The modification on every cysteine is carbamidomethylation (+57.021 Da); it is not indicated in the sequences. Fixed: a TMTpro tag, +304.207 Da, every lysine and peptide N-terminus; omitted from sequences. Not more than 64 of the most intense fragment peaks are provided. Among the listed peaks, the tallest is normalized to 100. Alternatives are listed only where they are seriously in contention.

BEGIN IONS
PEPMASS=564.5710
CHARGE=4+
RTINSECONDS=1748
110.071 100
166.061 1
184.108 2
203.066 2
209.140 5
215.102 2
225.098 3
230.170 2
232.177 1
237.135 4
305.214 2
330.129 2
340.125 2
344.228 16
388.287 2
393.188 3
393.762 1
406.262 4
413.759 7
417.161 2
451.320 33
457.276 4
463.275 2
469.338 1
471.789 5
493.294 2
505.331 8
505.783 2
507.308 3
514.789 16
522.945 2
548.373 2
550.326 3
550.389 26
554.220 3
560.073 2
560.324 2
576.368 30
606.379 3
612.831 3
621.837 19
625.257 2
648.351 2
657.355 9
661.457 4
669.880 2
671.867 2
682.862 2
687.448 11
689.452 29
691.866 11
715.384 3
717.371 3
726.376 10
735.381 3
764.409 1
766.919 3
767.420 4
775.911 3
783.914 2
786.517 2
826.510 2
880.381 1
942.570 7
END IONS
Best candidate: TVAIHSDVDAS(-h2o)SVHVK (likely) or TVAIHSDVDASS(-h2o)VHVK (unlikely)
Protein: Propionyl-CoA carboxylase alpha chain, mitochondrial (Pcca, Q91ZA3); Position in protein: 85-100; Organism: Mus musculus; Measured neutral mass: 2254.255 Da
Peak identities (first sequence): 451.320 is y1; 550.389 is y2; 687.448 is y3; 344.228 is y3++; 786.517 is y4; 393.762 is y4++; 942.570 is y6; 471.789 is y6++; 507.308 is y7++; 671.867 is y10++; 715.384 is y11++; 783.914 is y12++; 522.945 is y12+++; 406.262 is b1; 505.331 is b2; 576.368 is b3; 689.452 is b4; 826.510 is b5; 413.759 is b5++; 457.276 is b6++; 514.789 is b7++; 621.837 is b9++; 657.355 is b10++; 691.866 is b11++; 735.381 is b12++; 463.275 is y6-NH3++; 505.783 is b7-H2O++; 612.831 is b9-H2O++; 648.351 is b10-H2O++; 682.862 is b11-H2O++; 726.376 is b12-H2O++; 775.911 is b13-H2O++; 548.373 is a3; 661.457 is a4; 560.073 is precursor-H2O++++; 203.066 is int. SD; 209.140 is int. VH-CO; 215.102 is int. DV; 225.098 is int. HS; 237.135 is int. VH; 330.129 is int. DVD; 340.125 is int. HSD; 393.188 is int. S(-h2o)SVH; 417.161 is int. SDVD; 110.071 is H immonium; 305.214 is tag ion; 560.324 is precursor-H2O++++ isotope

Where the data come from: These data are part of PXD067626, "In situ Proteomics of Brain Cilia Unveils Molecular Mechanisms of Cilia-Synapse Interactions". organism=Mus musculus. Sample details: extract: streptavidin-enriched biotinylated proteins; fraction: fraction 6. Protease: trypsin. Which fragmentation method? HCD.